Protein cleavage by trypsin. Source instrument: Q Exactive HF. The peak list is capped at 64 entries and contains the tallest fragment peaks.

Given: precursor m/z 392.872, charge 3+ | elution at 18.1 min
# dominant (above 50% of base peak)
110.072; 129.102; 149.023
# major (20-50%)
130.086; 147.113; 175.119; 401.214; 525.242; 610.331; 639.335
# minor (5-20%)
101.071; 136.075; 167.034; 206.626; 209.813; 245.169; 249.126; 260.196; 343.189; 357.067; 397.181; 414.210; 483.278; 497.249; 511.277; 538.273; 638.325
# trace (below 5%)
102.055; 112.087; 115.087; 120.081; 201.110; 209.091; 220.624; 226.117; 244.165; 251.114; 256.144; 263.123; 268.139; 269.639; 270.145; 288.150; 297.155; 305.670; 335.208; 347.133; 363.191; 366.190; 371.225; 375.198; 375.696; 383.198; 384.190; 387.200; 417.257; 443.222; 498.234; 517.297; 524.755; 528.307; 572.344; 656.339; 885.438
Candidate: RWPAQHPER
Confidence: confident, 99%
Not ruled out: none
Modified residues: none
Monoisotopic mass: 1175.5948 Da
Share of listed intensity explained: 29%
Bond coverage: 6 of 8
Fragment assignments:
m/z 101.07: imm(Q)
m/z 102.06: imm(E)
m/z 110.07: imm(H)
m/z 112.09: imm(R-17)
m/z 175.12: y1
m/z 201.11: y3^2
m/z 220.62: b3^2
m/z 256.14: b4^2
m/z 269.64: y4^2
m/z 297.16: internal PAQ
m/z 343.19: b2
m/z 384.19: y3-17
m/z 387.20: p-17^3
m/z 401.21: y3
m/z 511.28: b4
m/z 538.27: y4
m/z 639.34: b5